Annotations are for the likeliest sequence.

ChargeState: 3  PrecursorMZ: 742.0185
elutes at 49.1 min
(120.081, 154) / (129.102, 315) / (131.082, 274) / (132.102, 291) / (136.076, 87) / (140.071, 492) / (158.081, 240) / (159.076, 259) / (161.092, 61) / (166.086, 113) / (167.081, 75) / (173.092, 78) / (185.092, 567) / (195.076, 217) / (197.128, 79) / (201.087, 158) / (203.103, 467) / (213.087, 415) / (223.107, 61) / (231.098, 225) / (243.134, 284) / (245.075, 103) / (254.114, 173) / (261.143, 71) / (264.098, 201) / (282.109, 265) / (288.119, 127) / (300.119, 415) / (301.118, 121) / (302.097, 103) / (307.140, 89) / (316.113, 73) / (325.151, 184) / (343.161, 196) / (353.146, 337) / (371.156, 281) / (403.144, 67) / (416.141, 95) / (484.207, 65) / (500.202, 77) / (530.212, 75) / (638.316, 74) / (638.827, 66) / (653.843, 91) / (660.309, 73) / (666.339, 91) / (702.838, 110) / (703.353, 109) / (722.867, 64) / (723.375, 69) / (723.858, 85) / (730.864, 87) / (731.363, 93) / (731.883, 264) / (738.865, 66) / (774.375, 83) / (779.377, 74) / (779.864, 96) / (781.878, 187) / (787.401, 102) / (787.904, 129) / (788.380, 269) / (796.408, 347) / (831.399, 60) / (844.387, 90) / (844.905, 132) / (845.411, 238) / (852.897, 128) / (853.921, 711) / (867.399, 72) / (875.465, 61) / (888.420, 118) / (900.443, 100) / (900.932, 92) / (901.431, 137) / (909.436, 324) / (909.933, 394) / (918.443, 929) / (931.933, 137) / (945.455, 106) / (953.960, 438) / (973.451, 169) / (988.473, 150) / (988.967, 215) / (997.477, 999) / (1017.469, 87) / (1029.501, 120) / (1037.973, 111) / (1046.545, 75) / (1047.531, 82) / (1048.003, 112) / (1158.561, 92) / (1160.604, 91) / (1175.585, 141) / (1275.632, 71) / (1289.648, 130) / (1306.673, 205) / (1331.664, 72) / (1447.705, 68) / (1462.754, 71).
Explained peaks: F immonium at 120.081; int. SA-CO at 131.082; y1 at 132.102; int. SA at 159.076; int. AE-CO at 173.092; int. AE at 201.087; a2 at 203.103; b2-H2O at 213.087; b2 at 231.098; y2-H2O at 243.134; int. ED at 245.075; y2 at 261.143; int. SAE at 288.119; b3-H2O at 300.119; int. DEG at 302.097; int. AED at 316.113; b4-H2O at 371.156; int. SAED at 403.144; int. DGNE at 416.141; b5-H2O at 500.202; y5-NH3 at 530.212; y11²⁺ at 653.843; y13-NH3²⁺ at 723.375; y13²⁺ at 731.883; y14-H2O²⁺ at 787.401; y14-H2O²⁺ M+1 at 787.904; y14²⁺ at 796.408; y15-NH3²⁺ at 845.411; y15²⁺ at 853.921; y16-H2O²⁺ at 909.436; y16-NH3²⁺ at 909.933; y16²⁺ at 918.443; y17-NH3²⁺ at 945.455; y17²⁺ at 953.960; b18-H2O²⁺ at 973.451; y18-H2O²⁺ at 988.473; y18-NH3²⁺ at 988.967; y18²⁺ at 997.477; b19-H2O²⁺ at 1037.973; y19²⁺ at 1048.003; y11-NH3 at 1289.648; y11 at 1306.673; y13 at 1462.754
What it could be:
#1 ETSAEDEGVSQRKFLDGNEL [99%]
PTMs: none
Chemical formula: C92H146N26O38
Theoretical neutral mass: 2223.0291 Da
Precursor mass error: +2.0 ppm
Source protein: Chloride intracellular channel protein 1 (CLIC1, O00299)
Organism: Homo sapiens
Precursor neutral mass: 2223.034 Da
Order taken from the database: G8-V9, S10-N18

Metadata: The study covers Escherichia coli and Homo sapiens. Experimental condition: strain: A549; material: cells. Peptides analyzed as is, no protease digest. For these measurements the instrument was Orbitrap Exploris 480 and fragmentation was done by HCD.